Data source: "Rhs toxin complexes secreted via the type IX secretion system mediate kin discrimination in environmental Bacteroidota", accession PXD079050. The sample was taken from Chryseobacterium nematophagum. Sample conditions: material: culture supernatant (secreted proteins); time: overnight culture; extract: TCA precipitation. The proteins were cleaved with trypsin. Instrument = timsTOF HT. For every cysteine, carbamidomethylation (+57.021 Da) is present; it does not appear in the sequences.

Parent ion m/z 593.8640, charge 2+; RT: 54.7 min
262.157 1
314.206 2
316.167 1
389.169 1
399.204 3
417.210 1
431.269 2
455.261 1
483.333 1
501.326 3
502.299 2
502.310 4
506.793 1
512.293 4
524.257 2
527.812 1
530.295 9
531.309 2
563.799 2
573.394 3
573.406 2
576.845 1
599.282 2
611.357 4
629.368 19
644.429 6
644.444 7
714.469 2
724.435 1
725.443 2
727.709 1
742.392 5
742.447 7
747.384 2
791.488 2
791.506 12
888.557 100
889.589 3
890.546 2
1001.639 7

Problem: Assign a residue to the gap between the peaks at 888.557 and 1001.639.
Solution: The observed gap, 113.082, agrees with the residue mass of leucine or isoleucine (L/I), 113.084.

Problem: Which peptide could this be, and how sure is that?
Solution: GQIPFATLVLK
Reliability: 0.99

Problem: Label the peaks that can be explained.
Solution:
314.206	y6-NH3 2+
316.167	int. PFA
417.210	int. PFAT
501.326	y9 2+
530.295	int. PFATL
573.394	y5
629.368	int. PFATLV
644.429	y6
791.506	y7
888.557	y8
1001.639	y9

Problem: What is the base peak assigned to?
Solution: The identity of the m/z 888.557 peak is y8: the last 8 residues (PFATLVLK), charge 1+.

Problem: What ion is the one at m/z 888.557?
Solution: The peak at m/z 888.557 is y8: the last 8 residues (PFATLVLK), charge 1+.

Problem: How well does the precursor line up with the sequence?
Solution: The m/z calculates to 593.8633, so the error is +1.1 ppm.